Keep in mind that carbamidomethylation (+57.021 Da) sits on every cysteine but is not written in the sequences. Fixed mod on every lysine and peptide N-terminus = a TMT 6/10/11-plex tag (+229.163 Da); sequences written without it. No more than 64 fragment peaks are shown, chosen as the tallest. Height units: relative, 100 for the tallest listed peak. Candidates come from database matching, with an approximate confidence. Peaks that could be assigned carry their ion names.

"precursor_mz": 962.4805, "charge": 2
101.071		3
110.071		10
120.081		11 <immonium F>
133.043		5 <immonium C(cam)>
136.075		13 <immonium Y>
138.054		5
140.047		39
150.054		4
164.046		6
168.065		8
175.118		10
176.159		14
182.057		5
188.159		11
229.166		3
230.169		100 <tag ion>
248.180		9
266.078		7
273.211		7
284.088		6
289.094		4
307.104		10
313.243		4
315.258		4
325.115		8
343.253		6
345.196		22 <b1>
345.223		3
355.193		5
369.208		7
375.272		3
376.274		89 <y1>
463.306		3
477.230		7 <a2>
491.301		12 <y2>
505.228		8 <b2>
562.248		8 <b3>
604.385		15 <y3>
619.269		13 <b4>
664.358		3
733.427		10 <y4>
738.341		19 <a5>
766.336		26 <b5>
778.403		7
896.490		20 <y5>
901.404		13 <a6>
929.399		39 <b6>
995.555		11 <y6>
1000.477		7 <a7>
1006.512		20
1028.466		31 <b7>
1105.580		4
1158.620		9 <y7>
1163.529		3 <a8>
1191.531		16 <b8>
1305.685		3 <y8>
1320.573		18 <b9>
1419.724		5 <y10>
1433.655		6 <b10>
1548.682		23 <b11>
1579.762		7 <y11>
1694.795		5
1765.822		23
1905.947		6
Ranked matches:
* N(deam)CGGFYVYELDK [0.99]
PTMs: deamidation on N1; Elemental formula: C82[13C]8H132N16[15N]2O26S; Precursor mass error: -1.3 ppm; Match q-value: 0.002; Observed mass: 1922.946 Da

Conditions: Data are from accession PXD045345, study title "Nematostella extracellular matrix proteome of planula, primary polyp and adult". Sample origin: Nematostella vectensis. For digestion, trypsin was used. Spectra were acquired on Q Exactive.